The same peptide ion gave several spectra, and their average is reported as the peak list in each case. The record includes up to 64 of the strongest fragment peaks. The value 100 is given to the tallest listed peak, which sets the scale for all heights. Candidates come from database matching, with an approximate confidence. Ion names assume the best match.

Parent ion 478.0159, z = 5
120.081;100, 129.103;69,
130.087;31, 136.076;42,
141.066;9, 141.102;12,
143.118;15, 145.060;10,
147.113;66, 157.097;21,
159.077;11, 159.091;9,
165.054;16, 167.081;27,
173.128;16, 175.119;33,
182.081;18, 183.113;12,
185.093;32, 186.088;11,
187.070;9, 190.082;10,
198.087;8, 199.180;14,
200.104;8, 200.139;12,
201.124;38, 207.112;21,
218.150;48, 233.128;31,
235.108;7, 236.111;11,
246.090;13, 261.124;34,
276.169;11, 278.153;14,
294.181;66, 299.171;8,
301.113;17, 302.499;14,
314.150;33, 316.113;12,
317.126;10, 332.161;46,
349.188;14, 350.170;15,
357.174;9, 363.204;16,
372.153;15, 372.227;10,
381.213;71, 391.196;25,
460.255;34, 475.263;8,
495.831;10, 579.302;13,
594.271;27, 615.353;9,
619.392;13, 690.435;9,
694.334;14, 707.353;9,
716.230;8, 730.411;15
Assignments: 147.113 [y1+ +K]; 278.153 [y2+ +M]; 349.188 [y3+ +A]; 594.271 [y6+ +GGM]; 707.353 [y7+ +L]; 301.113 [b3+ +N[+0.9840]GQ]; 372.153 [b4+ +A]; 129.103 [y1-H2O+]; 130.087 [y1-NH3+]; 261.124 [y2-NH3+]; 332.161 [y3-NH3+]; 145.060 [a2+]; 246.090 [int GGM]; 299.171 [int QAV]; 317.126 [int GGMA]
Peptide: N[+0.9840]GQAVGTNTIGSSEAC[+57.0215]MLGGMAMK, good
Mods: deamidation on N1 and carbamidomethylation on C16
Calculated mass: 2385.0433 Da
Intensity explained: 27%
Backbone bonds with an ion: 7 of 23
Residues whose order the peaks leave open: N1-Q3, V5-M17, G19-M21

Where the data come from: The specimen is from Escherichia coli. Tandem mass spectra were obtained by HCD.